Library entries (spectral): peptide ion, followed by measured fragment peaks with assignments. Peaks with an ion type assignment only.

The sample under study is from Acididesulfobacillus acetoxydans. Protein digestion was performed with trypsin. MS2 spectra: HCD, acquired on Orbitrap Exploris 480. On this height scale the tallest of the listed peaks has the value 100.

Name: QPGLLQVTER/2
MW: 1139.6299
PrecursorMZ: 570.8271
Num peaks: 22
101.071 5 a1
102.056 3 imm(E)
143.119 24 int GL-CO
171.114 3 int GL
175.120 18 y1
208.109 17 b2-H2O
209.092 8 b2-NH3
242.151 4 int LQ
304.165 3 y2
379.200 17 b4-NH3
405.211 12 y3
492.283 5 b5-NH3
504.280 21 y4
506.796 3 y9 2+
561.820 100 prec-H2O 2+
614.328 4 y5-H2O
615.316 9 y5-NH3
619.362 3 b6-H2O
632.340 43 y5
745.424 40 y6
915.532 33 y8
948.526 3 b9-H2O
Probability correct: 0.99

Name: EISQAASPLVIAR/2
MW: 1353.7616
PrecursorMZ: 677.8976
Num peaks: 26
101.072 7 imm(Q)
102.056 7 a1
175.120 14 y1
185.165 18 int LV-CO
198.090 7 int SQ-H2O
213.160 14 int LV
215.140 53 a2
216.099 36 int SQ
225.125 7 b2-H2O
243.135 13 b2
246.159 7 y2
287.136 16 int SQA
310.214 14 int PLV
312.158 11 b3-H2O
329.183 7 int ISQ
359.246 14 y3
440.215 13 b4-H2O
504.306 9 y10-H2O 2+
511.253 15 b5-H2O
529.264 10 b5
668.450 59 y6
755.483 81 y7
826.519 100 y8
897.559 98 y9
1025.617 17 y10
1112.648 41 y11
Probability correct: 0.90